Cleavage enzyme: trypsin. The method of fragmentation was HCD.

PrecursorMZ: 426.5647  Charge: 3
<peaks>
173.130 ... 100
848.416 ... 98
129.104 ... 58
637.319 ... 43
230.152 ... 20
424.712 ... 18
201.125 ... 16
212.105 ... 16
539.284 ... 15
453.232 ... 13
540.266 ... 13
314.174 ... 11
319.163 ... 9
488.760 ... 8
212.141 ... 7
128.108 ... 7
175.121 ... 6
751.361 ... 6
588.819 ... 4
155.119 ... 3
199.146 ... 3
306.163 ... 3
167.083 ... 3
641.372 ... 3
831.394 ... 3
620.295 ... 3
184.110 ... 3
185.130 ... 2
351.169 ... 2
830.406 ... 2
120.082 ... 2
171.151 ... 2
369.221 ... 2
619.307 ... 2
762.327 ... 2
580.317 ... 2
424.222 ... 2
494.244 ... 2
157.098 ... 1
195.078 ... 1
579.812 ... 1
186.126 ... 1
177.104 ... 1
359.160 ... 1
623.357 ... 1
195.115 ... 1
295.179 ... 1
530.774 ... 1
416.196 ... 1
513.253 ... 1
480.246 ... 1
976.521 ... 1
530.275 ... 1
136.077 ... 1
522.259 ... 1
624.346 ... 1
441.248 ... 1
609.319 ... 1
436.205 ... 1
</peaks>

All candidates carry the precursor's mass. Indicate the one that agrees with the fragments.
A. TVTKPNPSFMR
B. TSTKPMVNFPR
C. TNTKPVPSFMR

Selected: A, TVTKPNPSFMR.

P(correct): 99%
Ion assignments: 173.130 a2, 848.416 y7, 637.319 y5, 230.152 internal TK, 424.712 y7++, 201.125 b2, 212.105 internal PN, 539.284 y9++, 453.232 y3, 540.266 y4, 319.163 y5++, 488.760 y8++, 212.141 internal TK-H2O, 175.121 y1, 751.361 y6, 588.819 y10++, 306.163 y2, 641.372 b6, 831.394 y7-NH3, 620.295 y5-NH3, 184.110 internal PN-CO, 830.406 y7-H2O, 120.082 imm. F, 619.307 y5-H2O, 580.317 y10-H2O++ M+1, 579.812 y10-H2O++, 623.357 b6-H2O, 530.774 y9-NH3++, 416.196 y7-NH3++, 480.246 y8-NH3++, 976.521 y8, 530.275 y9-H2O++, 522.259 y4-H2O, 624.346 b6-NH3, 441.248 internal TKPN, 436.205 y3-NH3